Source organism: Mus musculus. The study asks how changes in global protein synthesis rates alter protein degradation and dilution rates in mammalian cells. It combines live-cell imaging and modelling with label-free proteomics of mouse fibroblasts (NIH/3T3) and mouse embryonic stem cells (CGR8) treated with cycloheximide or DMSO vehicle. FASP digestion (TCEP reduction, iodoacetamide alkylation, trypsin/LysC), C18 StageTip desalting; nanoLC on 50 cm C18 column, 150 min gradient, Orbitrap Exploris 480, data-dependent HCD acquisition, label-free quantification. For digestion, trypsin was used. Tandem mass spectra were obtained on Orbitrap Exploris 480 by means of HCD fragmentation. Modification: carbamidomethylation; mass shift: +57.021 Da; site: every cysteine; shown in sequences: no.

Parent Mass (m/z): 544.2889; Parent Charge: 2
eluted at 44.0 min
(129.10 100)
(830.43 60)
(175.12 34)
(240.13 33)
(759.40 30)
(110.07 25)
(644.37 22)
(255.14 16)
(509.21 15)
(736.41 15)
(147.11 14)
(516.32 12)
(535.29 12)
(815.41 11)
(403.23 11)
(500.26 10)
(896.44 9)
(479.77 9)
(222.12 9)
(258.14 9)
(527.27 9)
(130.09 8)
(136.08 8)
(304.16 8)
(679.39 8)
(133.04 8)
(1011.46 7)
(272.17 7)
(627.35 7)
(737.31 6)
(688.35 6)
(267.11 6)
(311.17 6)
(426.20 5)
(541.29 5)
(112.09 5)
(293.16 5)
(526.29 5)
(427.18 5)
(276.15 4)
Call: EKADQLVER
Conf.: 0.99
Theoretical neutral mass: 1086.5669 Da; Precursor error: -3.4 ppm; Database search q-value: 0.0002; Protein's organism: Mus musculus; Observed mass: 1086.563 Da
Peak assignments: 112.09 [immonium R-NH3], 175.12 [y1], 240.13 [b2-H2O], 258.14 [b2], 304.16 [y2], 311.17 [b3-H2O], 403.23 [y3], 426.20 [b4-H2O], 427.18 [b4-NH3], 479.77 [y8(2+)], 516.32 [y4], 535.29 [precursor-H2O(2+)], 627.35 [y5-NH3], 644.37 [y5], 759.40 [y6], 830.43 [y7], 896.44 [b8-NH3]